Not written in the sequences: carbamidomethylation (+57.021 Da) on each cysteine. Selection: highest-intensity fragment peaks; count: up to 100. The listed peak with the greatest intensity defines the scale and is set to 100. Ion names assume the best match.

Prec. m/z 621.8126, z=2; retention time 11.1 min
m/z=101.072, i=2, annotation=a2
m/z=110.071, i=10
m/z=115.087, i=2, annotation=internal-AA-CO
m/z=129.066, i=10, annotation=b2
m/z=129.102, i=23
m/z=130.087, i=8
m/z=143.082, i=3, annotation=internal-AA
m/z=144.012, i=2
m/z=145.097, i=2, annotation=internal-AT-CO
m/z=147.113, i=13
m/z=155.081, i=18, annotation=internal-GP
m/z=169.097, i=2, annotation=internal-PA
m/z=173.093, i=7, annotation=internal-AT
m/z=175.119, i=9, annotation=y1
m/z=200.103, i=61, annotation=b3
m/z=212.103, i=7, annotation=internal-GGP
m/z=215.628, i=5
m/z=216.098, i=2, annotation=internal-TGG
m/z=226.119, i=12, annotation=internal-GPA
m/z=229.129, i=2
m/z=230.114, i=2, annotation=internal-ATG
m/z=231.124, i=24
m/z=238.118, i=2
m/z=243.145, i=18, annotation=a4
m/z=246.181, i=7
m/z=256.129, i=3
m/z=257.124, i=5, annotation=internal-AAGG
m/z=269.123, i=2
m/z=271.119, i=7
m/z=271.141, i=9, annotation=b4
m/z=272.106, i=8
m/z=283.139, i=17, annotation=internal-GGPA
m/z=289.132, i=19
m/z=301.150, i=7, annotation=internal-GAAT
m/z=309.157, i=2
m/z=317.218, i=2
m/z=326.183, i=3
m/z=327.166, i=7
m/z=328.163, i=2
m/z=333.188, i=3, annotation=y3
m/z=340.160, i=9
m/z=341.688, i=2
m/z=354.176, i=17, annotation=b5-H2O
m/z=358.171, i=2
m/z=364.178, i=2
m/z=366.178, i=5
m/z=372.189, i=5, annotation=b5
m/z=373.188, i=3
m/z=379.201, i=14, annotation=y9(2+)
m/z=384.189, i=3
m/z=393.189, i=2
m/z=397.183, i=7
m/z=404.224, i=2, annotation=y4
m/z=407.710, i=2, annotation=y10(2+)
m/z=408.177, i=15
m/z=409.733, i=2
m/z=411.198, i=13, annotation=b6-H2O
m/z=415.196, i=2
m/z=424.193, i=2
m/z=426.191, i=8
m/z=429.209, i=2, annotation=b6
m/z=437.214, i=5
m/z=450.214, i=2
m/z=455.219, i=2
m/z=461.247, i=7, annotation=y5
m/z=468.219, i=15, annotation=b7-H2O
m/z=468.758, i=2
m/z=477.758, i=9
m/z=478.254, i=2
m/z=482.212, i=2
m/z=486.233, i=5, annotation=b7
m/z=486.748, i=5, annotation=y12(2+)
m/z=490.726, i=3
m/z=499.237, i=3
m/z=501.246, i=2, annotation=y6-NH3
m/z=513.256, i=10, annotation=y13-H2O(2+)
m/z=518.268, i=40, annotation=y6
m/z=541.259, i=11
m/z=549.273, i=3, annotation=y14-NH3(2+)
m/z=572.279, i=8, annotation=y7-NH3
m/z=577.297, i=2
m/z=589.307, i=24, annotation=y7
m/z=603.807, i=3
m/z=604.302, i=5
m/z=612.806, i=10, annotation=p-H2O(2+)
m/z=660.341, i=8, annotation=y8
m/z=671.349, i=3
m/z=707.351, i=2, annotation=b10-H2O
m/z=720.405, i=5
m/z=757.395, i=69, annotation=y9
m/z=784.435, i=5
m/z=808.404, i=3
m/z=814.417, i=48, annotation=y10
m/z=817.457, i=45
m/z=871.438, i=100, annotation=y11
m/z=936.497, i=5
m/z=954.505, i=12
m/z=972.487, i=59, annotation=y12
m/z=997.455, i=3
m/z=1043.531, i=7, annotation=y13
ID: AGAATGGPAAGGAGTR
Match confidence: 99%
Chemical formula: C49H83N19O19
Theoretical neutral mass: 1241.6113 Da
Cleavages seen: 13 of 15
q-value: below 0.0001
Protein: DNA-binding protein (Partial match) (FRAAL0956, Q0RS43)
Taxon: Frankia alni
Residues whose order the peaks leave open: A1-G2, G14-T15
Probable co-eluting peptide: CKHPFQQAVK, charge 2, m/z 621.82; its peaks: 147.113 y1, 246.181 y2, 289.132 b2, 317.218 y3, 426.191 b3, 720.405 y6, 817.457 y7

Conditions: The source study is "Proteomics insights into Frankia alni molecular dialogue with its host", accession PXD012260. Material from Frankia alni ACN14a was analysed. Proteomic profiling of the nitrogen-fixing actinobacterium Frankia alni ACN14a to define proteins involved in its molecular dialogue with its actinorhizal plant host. Sample details: strain: ACN14a. The proteins underwent trypsin digestion. The mass spectrometer was Q Exactive.